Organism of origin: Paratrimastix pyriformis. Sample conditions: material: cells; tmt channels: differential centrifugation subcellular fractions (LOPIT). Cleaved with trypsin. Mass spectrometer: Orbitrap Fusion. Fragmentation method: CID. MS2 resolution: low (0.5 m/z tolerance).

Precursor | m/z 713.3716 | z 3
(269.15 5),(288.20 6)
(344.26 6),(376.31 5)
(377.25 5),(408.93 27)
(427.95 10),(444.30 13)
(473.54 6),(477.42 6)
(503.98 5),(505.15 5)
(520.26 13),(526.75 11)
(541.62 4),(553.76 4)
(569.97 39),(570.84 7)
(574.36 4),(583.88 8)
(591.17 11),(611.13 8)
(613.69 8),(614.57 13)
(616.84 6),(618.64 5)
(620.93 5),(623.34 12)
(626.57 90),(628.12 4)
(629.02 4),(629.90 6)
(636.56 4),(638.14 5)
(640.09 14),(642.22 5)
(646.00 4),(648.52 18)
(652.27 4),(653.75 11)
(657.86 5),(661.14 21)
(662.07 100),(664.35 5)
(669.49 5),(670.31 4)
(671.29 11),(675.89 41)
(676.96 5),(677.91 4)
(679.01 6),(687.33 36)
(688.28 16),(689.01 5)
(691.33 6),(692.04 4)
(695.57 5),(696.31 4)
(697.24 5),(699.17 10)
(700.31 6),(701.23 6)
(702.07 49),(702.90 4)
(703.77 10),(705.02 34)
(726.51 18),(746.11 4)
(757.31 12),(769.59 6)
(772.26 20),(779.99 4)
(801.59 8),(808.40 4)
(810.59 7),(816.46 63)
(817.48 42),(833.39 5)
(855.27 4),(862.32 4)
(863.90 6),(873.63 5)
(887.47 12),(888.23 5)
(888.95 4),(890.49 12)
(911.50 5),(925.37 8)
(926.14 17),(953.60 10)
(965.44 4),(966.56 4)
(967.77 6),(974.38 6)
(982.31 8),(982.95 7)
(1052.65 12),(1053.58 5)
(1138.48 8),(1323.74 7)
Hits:
1. (tmt)-LPMQEYM(ox)IAPAGAPTFR, probability 70%
2. (tmt)-LPM(ox)QEYMIAPAGAPTFR, probability 25%
The site of the modification is ambiguous.
Fragment matches for the first candidate:
  408.93 y8 2+
  444.30 y9 2+
  520.26 y4
  569.97 b7 2+
  591.17 y5
  626.57 b8 2+
  648.52 y6
  662.07 b9 2+
  699.17 b4
  816.46 y8
  817.48 y8 isotope
  887.47 y9
  982.31 b16 2+
  1138.48 b7